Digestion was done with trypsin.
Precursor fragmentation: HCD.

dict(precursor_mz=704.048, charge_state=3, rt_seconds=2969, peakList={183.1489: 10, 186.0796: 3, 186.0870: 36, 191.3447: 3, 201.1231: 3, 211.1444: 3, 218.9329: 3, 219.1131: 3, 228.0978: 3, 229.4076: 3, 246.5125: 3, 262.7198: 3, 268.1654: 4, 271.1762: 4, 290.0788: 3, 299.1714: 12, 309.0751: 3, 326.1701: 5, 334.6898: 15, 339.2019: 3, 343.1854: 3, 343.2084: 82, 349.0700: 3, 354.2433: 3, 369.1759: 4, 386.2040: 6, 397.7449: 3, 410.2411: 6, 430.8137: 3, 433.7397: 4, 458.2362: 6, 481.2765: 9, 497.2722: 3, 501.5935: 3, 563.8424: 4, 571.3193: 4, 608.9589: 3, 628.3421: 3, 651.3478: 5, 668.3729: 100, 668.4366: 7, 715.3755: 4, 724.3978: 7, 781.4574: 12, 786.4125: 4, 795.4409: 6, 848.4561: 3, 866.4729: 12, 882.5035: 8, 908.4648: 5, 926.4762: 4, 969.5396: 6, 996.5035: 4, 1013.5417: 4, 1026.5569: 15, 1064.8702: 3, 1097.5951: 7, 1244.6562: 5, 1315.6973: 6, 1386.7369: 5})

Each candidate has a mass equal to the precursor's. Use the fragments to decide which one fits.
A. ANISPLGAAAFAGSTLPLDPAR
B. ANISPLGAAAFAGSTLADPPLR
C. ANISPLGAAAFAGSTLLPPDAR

A

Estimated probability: 99%
Fragment matches: 343.2084: y(3); 458.2362: y(4); 571.3193: y(5); 668.3729: y(6); 334.6898: y(6)++; 781.4574: y(7); 882.5035: y(8); 969.5396: y(9); 1026.5569: y(10); 1097.5951: y(11); 1244.6562: y(12); 1315.6973: y(13); 1386.7369: y(14); 186.0870: b(2); 299.1714: b(3); 386.2040: b(4); 724.3978: b(8); 795.4409: b(9); 866.4729: b(10); 1013.5417: b(11); 651.3478: y(6)-NH3; 369.1759: b(4)-NH3; 848.4561: b(10)-H2O; 271.1762: a(3); 183.1489: internal-PL-CO; 201.1231: internal-IS; 211.1444: internal-PL; 219.1131: internal-AF; 268.1654: internal-PLG; 326.1701: internal-PLD; 339.2019: internal-PLGA; 410.2411: internal-PLGAA; 481.2765: internal-PLGAAA